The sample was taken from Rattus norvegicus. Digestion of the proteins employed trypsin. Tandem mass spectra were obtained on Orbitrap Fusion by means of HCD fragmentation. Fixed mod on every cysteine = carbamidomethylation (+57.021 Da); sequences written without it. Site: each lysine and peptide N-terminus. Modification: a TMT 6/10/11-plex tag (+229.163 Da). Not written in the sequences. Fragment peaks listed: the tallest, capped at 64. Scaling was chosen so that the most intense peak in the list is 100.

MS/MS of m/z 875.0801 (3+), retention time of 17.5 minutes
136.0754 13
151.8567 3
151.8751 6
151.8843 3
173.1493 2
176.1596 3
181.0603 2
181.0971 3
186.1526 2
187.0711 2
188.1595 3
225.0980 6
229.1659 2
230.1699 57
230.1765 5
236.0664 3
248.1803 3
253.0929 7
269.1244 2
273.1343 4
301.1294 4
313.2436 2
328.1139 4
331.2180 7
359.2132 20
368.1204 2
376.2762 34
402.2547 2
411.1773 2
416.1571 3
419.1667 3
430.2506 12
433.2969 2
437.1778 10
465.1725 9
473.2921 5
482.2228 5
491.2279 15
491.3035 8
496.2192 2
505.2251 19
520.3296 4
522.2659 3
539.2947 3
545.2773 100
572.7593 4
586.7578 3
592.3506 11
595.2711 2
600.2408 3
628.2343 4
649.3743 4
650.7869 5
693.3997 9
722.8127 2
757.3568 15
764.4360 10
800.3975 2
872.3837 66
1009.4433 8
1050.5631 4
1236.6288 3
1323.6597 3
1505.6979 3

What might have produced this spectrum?
EADPDDHYQSGEGTQATTDK
P(correct): 0.99
Runners-up: nothing close

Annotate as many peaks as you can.
immonium Y = 136.0754 | int. AD = 187.0711 | int. DH-CO = 225.0980 | tag ion = 230.1699 | int. DH = 253.0929 | int. HY-CO = 273.1343 | int. HY = 301.1294 | int. DPD = 328.1139 | a1 = 331.2180 | b1 = 359.2132 | int. DDH = 368.1204 | y1 = 376.2762 | a2 = 402.2547 | int. DHY = 416.1571 | b2 = 430.2506 | int. PDDH = 465.1725 | y2-H2O = 473.2921 | y2 = 491.3035 | b7-H2O 2+ = 496.2192 | b7 2+ = 505.2251 | b3 = 545.2773 | b8 2+ = 586.7578 | y3 = 592.3506 | int. PDDHY = 628.2343 | b9 2+ = 650.7869 | y4 = 693.3997 | b11 2+ = 722.8127 | b5 = 757.3568 | y5 = 764.4360 | b6 = 872.3837 | b7 = 1009.4433 | y8 = 1050.5631 | y10 = 1236.6288 | y11 = 1323.6597

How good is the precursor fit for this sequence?
The m/z should be 875.0769 in theory, so the error is +3.7 ppm.

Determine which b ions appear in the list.
b1, b2, b3, b5, b6, b7, b8, b9 and b11.